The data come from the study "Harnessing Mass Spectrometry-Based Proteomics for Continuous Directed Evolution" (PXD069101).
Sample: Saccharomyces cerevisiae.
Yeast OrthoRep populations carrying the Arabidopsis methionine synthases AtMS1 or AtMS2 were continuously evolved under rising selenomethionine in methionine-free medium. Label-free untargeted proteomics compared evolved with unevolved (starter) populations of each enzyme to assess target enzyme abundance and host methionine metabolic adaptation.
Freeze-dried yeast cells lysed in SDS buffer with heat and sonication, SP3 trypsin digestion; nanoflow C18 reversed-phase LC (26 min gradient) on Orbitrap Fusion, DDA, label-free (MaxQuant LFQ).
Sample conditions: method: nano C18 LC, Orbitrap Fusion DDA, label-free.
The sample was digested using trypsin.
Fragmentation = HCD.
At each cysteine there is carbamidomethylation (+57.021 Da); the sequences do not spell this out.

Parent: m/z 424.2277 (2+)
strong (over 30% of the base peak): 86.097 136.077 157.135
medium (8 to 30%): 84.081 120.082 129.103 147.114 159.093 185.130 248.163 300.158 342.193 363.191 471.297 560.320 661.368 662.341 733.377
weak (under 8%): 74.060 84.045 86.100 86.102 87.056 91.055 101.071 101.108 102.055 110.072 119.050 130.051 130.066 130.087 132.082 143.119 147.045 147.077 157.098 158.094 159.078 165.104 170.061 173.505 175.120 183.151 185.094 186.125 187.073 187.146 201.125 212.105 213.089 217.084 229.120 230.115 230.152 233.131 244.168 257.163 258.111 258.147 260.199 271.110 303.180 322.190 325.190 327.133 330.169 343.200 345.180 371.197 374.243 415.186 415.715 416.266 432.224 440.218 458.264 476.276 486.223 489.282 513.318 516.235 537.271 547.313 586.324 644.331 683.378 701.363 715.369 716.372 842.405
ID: WTATNVR, probability 90%
Precursor error: +7.1 ppm
Explained intensity: 9%
Backbone bonds with an ion: 4 of 6
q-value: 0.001
Source protein: Alanine--tRNA ligase, mitochondrial (ALA1, P40825)
Residues: 34-40
Interpreted peaks:
* 74.060 = imm(T)
* 87.056 = imm(N)
* 158.094 = y(1)-NH3+
* 159.093 = imm(W)
* 175.120 = y(1)+
* 257.163 = y(2)-NH3+
* 371.197 = y(3)-NH3+
* 415.715 = parent-NH3++
* 489.282 = y(4)+
* 560.320 = y(5)+
* 644.331 = y(6)-NH3+
* 661.368 = y(6)+